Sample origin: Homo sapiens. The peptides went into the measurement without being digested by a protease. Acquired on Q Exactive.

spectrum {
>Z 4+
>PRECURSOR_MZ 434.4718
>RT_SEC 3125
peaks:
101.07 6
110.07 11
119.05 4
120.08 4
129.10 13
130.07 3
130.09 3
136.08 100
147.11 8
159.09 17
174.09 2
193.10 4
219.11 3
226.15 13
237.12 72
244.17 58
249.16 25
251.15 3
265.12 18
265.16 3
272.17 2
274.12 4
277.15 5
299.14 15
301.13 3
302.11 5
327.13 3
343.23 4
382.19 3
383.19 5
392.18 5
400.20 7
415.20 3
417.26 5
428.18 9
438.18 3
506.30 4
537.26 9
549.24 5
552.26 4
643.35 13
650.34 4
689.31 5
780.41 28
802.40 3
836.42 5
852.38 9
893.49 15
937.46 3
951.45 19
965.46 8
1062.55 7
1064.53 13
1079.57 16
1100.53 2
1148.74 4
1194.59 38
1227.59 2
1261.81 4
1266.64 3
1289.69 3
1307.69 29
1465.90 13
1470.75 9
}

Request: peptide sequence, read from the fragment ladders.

The precursor appears at m/z 434.4718 with charge 4+; its neutral mass is 1733.858 Da.

The y ions, taken from the C-terminus, build up from water plus a proton (19.018):
y1 147.11: +128.09 = K
y2 244.17: +97.06 = P
y3 343.23: +99.06 = V
y4 506.30: +163.07 = Y
y5 643.35: +137.05 = H
y6 780.41: +137.06 = H
y7 893.49: +113.08 = L/I
y8 1079.57: +186.08 = W
y10 1307.69: +228.12 = possibly D + L/I, or E + V (order not shown)
y11 1470.75: +163.06 = Y
Difference between MH+ and the last y ion: 264.12 = possibly T + Y (order not shown)

b ions read from the N-terminal end; the starting point is a proton (1.007):
b2 265.12: +264.11 = possibly T + Y (order not shown)
b3 428.18: +163.06 = Y

From these steps alone: [264.11 Da]Y[228.12 Da]WLHHYVPK. L is written for L/I.

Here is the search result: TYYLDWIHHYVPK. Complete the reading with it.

The gap of 264.11 is TY, calculated 264.111.
The gap of 228.12 is LD, calculated 228.111.
Calculated mass 1733.857 Da; observed 1733.858 Da.

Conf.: high, 99%
Peak identities: 147.11 (y1), 244.17 (y2), 343.23 (y3), 506.30 (y4), 643.35 (y5), 780.41 (y6), 893.49 (y7), 1079.57 (y8), 1307.69 (y10), 1470.75 (y11), 265.12 (b2), 428.18 (b3), 129.10 (y1-H2O), 130.09 (y1-NH3), 226.15 (y2-H2O), 1062.55 (y8-NH3), 1289.69 (y10-H2O), 237.12 (a2), 249.16 (YL-CO internal), 251.15 (IH internal), 274.12 (DW-CO internal), 277.15 (YL internal), 299.14 (YY-CO internal), 301.13 (HY internal), 302.11 (DW internal), 327.13 (YY internal), 392.18 (YLD internal), 400.20 (HYV internal), 415.20 (LDW internal), 438.18 (HHY internal), 537.26 (HHYV internal), 552.26 (DWIH internal), 110.07 (H immonium), 136.08 (Y immonium), 159.09 (W immonium)